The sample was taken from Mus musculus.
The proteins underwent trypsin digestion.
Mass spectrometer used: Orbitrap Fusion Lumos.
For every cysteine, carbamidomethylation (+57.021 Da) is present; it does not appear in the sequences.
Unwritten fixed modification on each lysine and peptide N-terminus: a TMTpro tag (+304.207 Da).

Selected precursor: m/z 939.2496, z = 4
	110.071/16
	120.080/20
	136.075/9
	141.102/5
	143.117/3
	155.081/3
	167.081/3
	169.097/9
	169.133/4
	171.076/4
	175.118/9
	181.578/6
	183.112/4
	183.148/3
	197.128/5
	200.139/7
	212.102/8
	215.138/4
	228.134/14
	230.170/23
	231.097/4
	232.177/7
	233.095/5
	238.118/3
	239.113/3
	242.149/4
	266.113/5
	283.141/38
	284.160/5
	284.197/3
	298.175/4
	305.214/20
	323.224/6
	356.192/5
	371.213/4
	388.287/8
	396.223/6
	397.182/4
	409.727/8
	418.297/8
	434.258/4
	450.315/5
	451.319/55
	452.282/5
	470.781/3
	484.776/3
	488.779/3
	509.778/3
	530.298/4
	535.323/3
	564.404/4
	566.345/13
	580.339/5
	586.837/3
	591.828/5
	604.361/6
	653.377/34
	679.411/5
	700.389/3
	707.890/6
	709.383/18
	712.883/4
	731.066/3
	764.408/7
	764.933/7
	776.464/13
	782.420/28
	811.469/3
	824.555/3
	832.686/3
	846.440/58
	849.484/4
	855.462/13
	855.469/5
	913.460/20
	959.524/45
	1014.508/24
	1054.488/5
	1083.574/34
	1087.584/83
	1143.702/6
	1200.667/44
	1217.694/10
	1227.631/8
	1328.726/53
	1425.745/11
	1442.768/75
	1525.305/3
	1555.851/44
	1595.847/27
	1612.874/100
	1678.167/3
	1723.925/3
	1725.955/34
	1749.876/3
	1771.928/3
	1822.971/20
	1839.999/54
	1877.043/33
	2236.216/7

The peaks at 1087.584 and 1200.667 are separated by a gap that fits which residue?
They sit 113.083 apart, and that matches leucine or isoleucine (L/I) (residue mass 113.084).

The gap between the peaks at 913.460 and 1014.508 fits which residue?
Measured gap 101.048 versus residue mass 101.048: a match to threonine (T).

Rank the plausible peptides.
FQEHLQLQNLGINPANIGFSTLTMESDK
Probability: 99%
Other possibilities: nothing close

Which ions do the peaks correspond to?
1612.874 -> b_11 | 1087.584 -> b_6 | 1442.768 -> b_9 | 846.440 -> b_4 | 451.319 -> y_1 | 1839.999 -> b_13 | 1328.726 -> b_8 | 959.524 -> b_5 | 1555.851 -> b_10 | 1200.667 -> b_7 | 283.141 -> int(NPA) | 1725.955 -> b_12 | 653.377 -> y_3 | 782.420 -> y_4 | 1595.847 -> b_11-NH3 | 1014.508 -> y_6 | 1822.971 -> b_13-NH3 | 120.080 -> F immonium | 305.214 -> cleaved tag | 913.460 -> y_5 | 709.383 -> b_3 | 110.071 -> H immonium | 228.134 -> int(NL) | 566.345 -> y_2 | 1425.745 -> b_9-NH3 | 169.097 -> int(PA) | 212.102 -> int(NP) | 764.408 -> y_4-H2O | 200.139 -> int(NL-CO) | 396.223 -> int(INPA) | 197.128 -> int(TL-H2O) | 452.282 -> b_1 | 141.102 -> int(PA-CO) | 591.828 -> b_7-H2O 2+ | 580.339 -> b_2 | 356.192 -> int(LQN) | 233.095 -> int(TM) | 215.138 -> int(TL) | 242.149 -> int(LQ) | 712.883 -> b_9-H2O 2+ | 397.182 -> int(NPAN) | 284.197 -> int(LGI)

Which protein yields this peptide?
Clathrin heavy chain 1 (Cltc, Q68FD5), residues 9 to 36 (not unique: other genes encoding it, 1).

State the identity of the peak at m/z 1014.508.
m/z 1014.508 corresponds to y_6, i.e. the last 6 residues (TMESDK), charge 1+.

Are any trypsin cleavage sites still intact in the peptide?
Zero missed sites.

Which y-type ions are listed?
y1, y2, y3, y4, y5 and y6.